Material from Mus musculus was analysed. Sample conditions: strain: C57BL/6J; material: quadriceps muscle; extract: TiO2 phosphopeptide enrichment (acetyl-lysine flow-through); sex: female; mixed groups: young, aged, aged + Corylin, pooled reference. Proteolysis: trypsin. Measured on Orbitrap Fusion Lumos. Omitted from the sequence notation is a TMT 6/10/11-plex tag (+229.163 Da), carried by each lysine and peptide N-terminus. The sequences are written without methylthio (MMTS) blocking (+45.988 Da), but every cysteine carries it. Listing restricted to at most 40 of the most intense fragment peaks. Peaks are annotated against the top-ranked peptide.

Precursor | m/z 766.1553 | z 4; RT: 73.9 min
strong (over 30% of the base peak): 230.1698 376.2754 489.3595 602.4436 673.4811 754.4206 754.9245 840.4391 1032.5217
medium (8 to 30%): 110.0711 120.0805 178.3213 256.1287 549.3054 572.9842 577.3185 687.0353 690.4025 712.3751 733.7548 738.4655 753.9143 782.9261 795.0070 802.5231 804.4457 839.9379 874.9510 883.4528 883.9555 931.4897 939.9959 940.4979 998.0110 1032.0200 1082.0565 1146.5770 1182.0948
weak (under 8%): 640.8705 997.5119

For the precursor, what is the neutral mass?
That works out to 3060.592 Da: (m/z − 1.00728) × 4.

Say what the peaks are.
y1 at 376.2754; y2 at 489.3595; y3 at 602.4436; y4 at 673.4811; y5 at 802.5231; b3 at 577.3185; b4 at 690.4025; b5 at 804.4457; b9^2 at 753.9143; b11^2 at 839.9379; b12^2 at 883.4528; b13^2 at 939.9959; b14^2 at 997.5119; b13-17^2 at 931.4897; b15-98^2 at 1032.0200; imm F at 120.0805; cleaved tag at 230.1698; b11^2+i at 840.4391; b12^2+i at 883.9555; b15-98^2+i at 1032.5217

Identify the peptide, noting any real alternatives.
EAFLNTEDKGDSLDS[+79.9663]VEALIK
Conf.: 98%

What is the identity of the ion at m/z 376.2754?
Ion: y1. m/z: 376.2754. Corresponds to the last residue (K), charge 1+.

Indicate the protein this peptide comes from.
Spectrin alpha chain, non-erythrocytic 1 (Sptan1, P16546), residues 1465 to 1485.